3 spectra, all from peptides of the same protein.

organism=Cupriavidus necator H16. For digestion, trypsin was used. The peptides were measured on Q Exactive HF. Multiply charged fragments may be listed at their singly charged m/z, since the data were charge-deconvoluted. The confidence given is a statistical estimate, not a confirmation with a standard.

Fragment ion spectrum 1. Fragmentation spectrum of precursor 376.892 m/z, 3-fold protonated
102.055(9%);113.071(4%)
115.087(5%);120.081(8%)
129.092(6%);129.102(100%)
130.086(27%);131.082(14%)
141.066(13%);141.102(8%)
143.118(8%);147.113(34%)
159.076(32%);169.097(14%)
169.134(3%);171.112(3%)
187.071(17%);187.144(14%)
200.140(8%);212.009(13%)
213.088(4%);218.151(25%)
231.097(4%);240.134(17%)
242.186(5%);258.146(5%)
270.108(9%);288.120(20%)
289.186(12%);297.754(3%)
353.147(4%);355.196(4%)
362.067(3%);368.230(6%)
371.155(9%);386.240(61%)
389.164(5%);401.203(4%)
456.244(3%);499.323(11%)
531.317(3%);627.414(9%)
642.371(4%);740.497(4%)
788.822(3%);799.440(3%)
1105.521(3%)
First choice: TGETIKIPAAK, firm
Explained peaks:
mz,ion
129.102,y(1)-H2O
386.240,y(4)
147.113,y(1)
159.076,b(2)
130.086,y(1)-NH3
218.151,y(2)
288.120,b(3)
240.134,internal PAA
187.071,internal GE
131.082,a(2)
169.097,internal PA
141.066,b(2)-H2O
289.186,y(3)
499.323,y(5)
270.108,b(3)-H2O
371.155,b(4)-H2O
102.055,E immonium
627.414,y(6)
200.140,y(2)-H2O
141.102,internal PA-CO
368.230,y(4)-H2O
242.186,internal IK
389.164,b(4)
740.497,y(7)
213.088,internal ET-H2O
401.203,internal GETI
231.097,internal ET

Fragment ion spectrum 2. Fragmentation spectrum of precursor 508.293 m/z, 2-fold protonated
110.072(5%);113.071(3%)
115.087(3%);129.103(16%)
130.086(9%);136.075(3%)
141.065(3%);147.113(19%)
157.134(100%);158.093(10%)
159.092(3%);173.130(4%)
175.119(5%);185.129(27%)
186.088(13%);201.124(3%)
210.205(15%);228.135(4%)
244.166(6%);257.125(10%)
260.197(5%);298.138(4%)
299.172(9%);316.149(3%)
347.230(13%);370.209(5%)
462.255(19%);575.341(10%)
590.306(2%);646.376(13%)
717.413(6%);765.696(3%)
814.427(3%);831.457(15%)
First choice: ALNAALDSIK, firm
Explained peaks:
mz,ion
157.134,a(2)
185.129,b(2)
462.255,y(4)
147.113,y(1)
129.103,y(1)-H2O
831.457,y(8)
646.376,y(6)
347.230,y(3)
186.088,internal NA
575.341,y(5)
257.125,internal NAA
158.093,internal NA-CO
299.172,b(3)
130.086,y(1)-NH3
717.413,y(7)
260.197,y(2)
370.209,b(4)
228.135,internal LN
298.138,internal LDS-H2O
173.130,internal SI-CO
316.149,internal LDS
201.124,internal SI
814.427,y(8)-NH3

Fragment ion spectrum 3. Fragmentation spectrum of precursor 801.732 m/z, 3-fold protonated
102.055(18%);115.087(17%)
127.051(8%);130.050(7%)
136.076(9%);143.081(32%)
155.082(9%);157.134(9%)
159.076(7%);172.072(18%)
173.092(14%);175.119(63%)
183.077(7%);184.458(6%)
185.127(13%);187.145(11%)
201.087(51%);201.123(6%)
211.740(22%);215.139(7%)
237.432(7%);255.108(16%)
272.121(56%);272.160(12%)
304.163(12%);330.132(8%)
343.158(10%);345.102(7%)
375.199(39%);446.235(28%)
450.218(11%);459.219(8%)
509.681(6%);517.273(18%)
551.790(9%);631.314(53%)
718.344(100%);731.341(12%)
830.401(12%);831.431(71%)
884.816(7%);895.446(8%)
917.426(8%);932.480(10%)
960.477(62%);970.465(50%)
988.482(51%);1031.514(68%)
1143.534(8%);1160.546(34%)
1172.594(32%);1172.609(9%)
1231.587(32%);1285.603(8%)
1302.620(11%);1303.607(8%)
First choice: [Acetyl]-M[Oxidation]NKGELVSAIAAEAELSNAAAER, good; M[Oxidation]NK[Acetyl]GELVSAIAAEAELSNAAAER, speculative
Explained peaks for the leading candidate:
mz,ion
718.344,y(7)
831.431,y(8)
1031.514,y(10)
175.119,y(1)
960.477,y(9)
631.314,y(6)
201.087,internal AE
988.482,b(9)
970.465,b(9)-H2O
375.199,y(3)
1160.546,y(11)
1172.594,b(11)
143.081,internal AA
1231.587,y(12)
446.235,y(4)
517.273,y(5)
102.055,E immonium
115.087,internal AA-CO
173.092,internal AE-CO
185.127,internal AI
304.163,y(2)
272.160,internal SAI
731.341,b(6)
830.401,b(7)
1302.620,y(13)
450.218,b(8)-H2O^2
343.158,internal AAEA
157.134,internal AI-CO
1143.534,y(11)-NH3
330.132,internal EAE
459.219,b(8)^2
917.426,b(8)
1285.603,y(13)-NH3
183.077,internal AE-H2O
159.076,internal SA
201.123,internal LS

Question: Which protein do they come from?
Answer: DNA-binding protein HU family (hupB3, Q0K1U9).

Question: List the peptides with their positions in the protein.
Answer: MNKGELVSAIAAEAELSNAAAER (1-23), ALNAALDSIK (24-33), TGETIKIPAAK (65-75).

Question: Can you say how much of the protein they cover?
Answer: 44 of the 93 residues, or 47%.